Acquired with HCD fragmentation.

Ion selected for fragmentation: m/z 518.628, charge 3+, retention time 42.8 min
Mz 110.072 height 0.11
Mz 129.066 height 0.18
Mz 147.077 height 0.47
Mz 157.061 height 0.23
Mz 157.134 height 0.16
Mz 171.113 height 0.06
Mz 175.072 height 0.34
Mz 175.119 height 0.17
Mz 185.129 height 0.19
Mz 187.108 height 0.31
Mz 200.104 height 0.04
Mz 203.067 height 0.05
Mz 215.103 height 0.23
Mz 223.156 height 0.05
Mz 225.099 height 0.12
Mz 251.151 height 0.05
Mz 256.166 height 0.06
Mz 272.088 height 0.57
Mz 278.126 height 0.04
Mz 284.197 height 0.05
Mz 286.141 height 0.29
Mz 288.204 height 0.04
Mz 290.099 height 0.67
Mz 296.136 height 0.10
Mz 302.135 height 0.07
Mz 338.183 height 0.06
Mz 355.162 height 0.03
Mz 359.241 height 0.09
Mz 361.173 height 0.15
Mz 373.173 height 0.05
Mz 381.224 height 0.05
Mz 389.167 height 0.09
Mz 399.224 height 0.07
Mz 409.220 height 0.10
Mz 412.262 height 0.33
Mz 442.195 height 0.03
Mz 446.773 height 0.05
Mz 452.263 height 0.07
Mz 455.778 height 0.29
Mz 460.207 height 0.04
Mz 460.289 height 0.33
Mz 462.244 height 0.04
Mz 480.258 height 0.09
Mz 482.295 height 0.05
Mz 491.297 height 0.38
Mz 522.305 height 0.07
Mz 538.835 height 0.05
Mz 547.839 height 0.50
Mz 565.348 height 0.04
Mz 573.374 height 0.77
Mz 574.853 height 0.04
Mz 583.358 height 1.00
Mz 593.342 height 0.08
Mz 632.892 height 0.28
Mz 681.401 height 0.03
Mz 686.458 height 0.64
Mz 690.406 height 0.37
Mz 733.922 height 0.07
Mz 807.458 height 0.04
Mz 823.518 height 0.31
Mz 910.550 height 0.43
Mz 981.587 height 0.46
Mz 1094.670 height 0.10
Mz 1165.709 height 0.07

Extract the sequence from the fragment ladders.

From precursor m/z 518.628 and charge 3+, the neutral mass comes to 1552.862 Da.

y series, reading in from the C-terminus, initial value water plus a proton (19.018):
y1 175.119: +156.101 = R
y2 288.204: +113.085 = L/I
y3 359.241: +71.037 = A
y4 460.289: +101.048 = T
y5 573.374: +113.085 = L/I
y6 686.458: +113.084 = L/I
y7 823.518: +137.060 = H
y8 910.550: +87.032 = S
y9 981.587: +71.037 = A
y10 1094.670: +113.083 = L/I
y11 1165.709: +71.039 = A
Subtract the last y ion from the whole peptide (MH+): 388.16 = a stretch of undetermined residues

The b-ion series, read from the N-terminus, with a start of 1.007 (one proton):
b2 175.072: +174.065 = possibly S + S
b3 290.099: +115.027 = D
b4 389.167: +99.068 = V
b5 460.207: +71.040 = A

These steps get as far as <gap 174.065>DVALASHLLTALR, leaving the gaps open. Any L could be I.

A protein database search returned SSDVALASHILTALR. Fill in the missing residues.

174.065 Da is SS, whose residues add up to 174.064.
Whole peptide: calculated 1552.857 Da, measured 1552.862.

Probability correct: 0.99
Ion assignments:
| m/z | ion |
|---|---|
| 110.07 | immonium H |
| 147.08 | a2 |
| 157.06 | b2-H2O |
| 157.13 | int AL-CO |
| 171.11 | int VA |
| 175.07 | b2 |
| 175.12 | y1 |
| 185.13 | int AL |
| 187.11 | int DV-CO |
| 203.07 | int SD |
| 215.10 | int DV |
| 223.16 | int HI-CO |
| 225.10 | int SH |
| 251.15 | int HI |
| 256.17 | int ALA |
| 272.09 | b3-H2O |
| 278.13 | int ASH-H2O |
| 284.20 | int VAL |
| 286.14 | int DVA |
| 288.20 | y2 |
| 290.10 | b3 |
| 296.14 | int ASH |
| 302.14 | int SDV |
| 338.18 | int SHI |
| 359.24 | y3 |
| 361.17 | a4 |
| 373.17 | int SDVA |
| 389.17 | b4 |
| 399.22 | int DVAL |
| 409.22 | int LASH |
| 412.26 | y7^2+ |
| 442.20 | b5-H2O |
| 446.77 | y8-H2O^2+ |
| 455.78 | y8^2+ |
| 460.21 | b5 |
| 460.29 | y4 |
| 482.30 | y9-H2O^2+ |
| 491.30 | y9^2+ |
| 538.84 | y10-H2O^2+ |
| 547.84 | y10^2+ |
| 573.37 | y5 |
| 583.36 | y11^2+ |
| 632.89 | y12^2+ |
| 681.40 | y13-H2O^2+ |
| 686.46 | y6 |
| 690.41 | y13^2+ |
| 733.92 | y14^2+ |
| 823.52 | y7 |
| 910.55 | y8 |
| 981.59 | y9 |
| 1094.67 | y10 |
| 1165.71 | y11 |